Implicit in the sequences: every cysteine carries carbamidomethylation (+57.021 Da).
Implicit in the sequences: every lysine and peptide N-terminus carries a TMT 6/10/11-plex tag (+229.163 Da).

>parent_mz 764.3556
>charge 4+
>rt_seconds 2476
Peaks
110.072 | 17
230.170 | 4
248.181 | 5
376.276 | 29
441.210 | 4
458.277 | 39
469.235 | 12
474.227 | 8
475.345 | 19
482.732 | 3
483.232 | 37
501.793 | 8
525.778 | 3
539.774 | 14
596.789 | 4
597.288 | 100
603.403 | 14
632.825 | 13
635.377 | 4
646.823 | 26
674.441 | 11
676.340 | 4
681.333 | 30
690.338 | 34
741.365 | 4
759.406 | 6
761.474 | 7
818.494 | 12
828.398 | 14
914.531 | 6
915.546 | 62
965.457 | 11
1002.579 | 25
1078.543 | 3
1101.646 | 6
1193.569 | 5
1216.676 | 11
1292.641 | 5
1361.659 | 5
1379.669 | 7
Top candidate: HGYYM(+15.99)TPCILTNCTDDMTCVK
Certainty: 0.40
Alternative assignments: HGYYMTPCILTNCTDDM(+15.99)TCVK (0.20)
The site of the modification is ambiguous.
Measured neutral mass: 3053.393 Da
Fragment annotation for the leading candidate: immonium H = 110.072; cleaved tag = 230.170; y(1)+ = 376.276; y(2)+ = 475.345; y(6)-NH3++ = 483.232; y(3)+ = 635.377; b(10)++ = 741.365; y(6)-NH3+ = 965.457

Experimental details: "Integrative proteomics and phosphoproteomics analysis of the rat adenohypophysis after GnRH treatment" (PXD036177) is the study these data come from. Sample origin: Rattus norvegicus. Experimental condition: material: adenohypophysis; multiplexed conditions: negative control and GnRH (gonadorelin) treated. Cleavage enzyme: trypsin. Note that the data were acquired on Q Exactive HF with HCD fragmentation.